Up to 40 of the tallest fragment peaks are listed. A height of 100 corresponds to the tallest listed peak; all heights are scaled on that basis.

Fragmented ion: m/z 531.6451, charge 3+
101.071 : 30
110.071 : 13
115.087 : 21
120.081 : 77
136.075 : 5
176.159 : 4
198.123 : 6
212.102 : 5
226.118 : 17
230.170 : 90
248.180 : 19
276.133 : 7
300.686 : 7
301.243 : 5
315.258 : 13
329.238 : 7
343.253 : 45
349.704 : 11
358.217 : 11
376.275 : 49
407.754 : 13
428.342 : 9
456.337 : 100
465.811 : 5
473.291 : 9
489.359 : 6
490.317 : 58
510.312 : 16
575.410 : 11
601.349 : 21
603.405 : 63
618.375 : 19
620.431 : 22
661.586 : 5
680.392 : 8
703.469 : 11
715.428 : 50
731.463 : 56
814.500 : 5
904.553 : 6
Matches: {"[TMT6plex]-LIFQM[Oxidation]PQNK[TMT6plex]": "99%"}
Mods: a TMT 6/10/11-plex tag on the N-terminus, oxidation on M5 and a TMT 6/10/11-plex tag on K9
Theoretical neutral mass: 1591.9162 Da
Intensity explained: 84%
Bond coverage: 8 of 8
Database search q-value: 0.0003
Measured neutral mass: 1591.913 Da
Peak assignments: 376.275: y1 +K[TMT6plex], 490.317: y2 +N, 618.375: y3 +Q, 715.428: y4 +P, 358.217: y4++, 343.253: b1 +[TMT6plex]-L, 456.337: b2 +I, 603.405: b3 +F, 731.463: b4 +Q, 473.291: y2-NH3, 601.349: y3-NH3, 349.704: y4-NH3++, 814.500: b5-CH4SO, 315.258: a1, 428.342: a2, 575.410: a3, 703.469: a4, 510.312: precursor-CH4SO+++, 198.123: int(PQ-CO), 226.118: int(PQ), 276.133: int(FQ), 101.071: Imm-Q, 120.081: Imm-F, 230.170: intact tag

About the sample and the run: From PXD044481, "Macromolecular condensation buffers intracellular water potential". Organism of origin: Mus musculus. Sample conditions: material: primary lung fibroblasts; tmt channels: control, hypoosmotic, hyperosmotic, low temperature, high temperature (duplicates) mixed in one run. Proteolytic enzyme: trypsin. The measurements used Q Exactive as the mass spectrometer and HCD for fragmentation.